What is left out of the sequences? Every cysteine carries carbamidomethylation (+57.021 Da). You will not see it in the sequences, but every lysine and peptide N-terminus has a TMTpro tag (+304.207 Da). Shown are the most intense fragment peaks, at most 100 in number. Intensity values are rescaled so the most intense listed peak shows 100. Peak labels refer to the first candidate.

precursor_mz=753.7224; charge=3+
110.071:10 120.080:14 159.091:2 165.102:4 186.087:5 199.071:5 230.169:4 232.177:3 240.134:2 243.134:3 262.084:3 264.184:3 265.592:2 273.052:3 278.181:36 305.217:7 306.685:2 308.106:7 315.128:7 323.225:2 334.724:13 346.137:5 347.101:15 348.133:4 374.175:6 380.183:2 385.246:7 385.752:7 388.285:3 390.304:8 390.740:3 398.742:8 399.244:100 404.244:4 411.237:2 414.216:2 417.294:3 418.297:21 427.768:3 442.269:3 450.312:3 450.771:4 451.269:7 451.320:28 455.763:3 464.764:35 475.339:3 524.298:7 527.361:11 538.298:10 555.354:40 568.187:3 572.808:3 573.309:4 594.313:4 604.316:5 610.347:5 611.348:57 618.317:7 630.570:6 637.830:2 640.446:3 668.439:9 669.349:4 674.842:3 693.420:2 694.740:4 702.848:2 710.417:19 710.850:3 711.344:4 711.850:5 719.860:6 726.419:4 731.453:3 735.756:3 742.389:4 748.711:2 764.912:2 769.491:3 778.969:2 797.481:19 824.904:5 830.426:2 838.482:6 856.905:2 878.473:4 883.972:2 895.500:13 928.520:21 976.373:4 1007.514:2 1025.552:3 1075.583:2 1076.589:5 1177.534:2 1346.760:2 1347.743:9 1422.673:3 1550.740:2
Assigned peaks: immonium H at 110.07, immonium F at 120.08, internal-GQ at 186.09, internal-LE at 243.13, b2^2+ at 278.18, internal-FC at 308.11, internal-EGQ at 315.13, b3^2+ at 334.72, internal-CEG at 347.10, internal-LEM at 374.18, a1 at 390.30, b4^2+ at 399.24, b1 at 418.30, y1 at 451.32, b5-H2O^2+ at 455.76, b5^2+ at 464.76, a2 at 527.36, b6^2+ at 538.30, b2 at 555.35, internal-EMFC at 568.19, y2 at 611.35, b7^2+ at 618.32, a3 at 640.45, b3 at 668.44, y3 at 710.42, b9^2+ at 711.34, b9^2+ isotope at 711.85, a4 at 769.49, b4 at 797.48, b11^2+ at 824.90, y4 at 838.48, y5-NH3 at 878.47, y5 at 895.50, b5 at 928.52, y6-NH3 at 1007.51, b6 at 1075.58
Candidate: LHLEMFCEGQVCK
Chance of being right: 99%
Mods: only the fixed ones
Calculated monoisotopic mass: 2258.1507 Da
Error: -2.4 ppm
Backbone bonds with an ion: 12 of 12
Species: Homo sapiens
Measured neutral mass: 2258.145 Da
Order not shown by the fragments: none

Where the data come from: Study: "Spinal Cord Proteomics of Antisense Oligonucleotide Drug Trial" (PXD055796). Sampled organism(s): Homo sapiens. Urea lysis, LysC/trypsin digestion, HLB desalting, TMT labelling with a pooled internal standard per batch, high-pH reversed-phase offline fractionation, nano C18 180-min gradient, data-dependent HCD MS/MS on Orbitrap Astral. The sample: run type: fraction series; material: spinal cord tissue; extract: high-pH reversed-phase peptide fraction; fraction: 05. Digest: trypsin. MS instrument: Orbitrap Astral | fragmentation: HCD.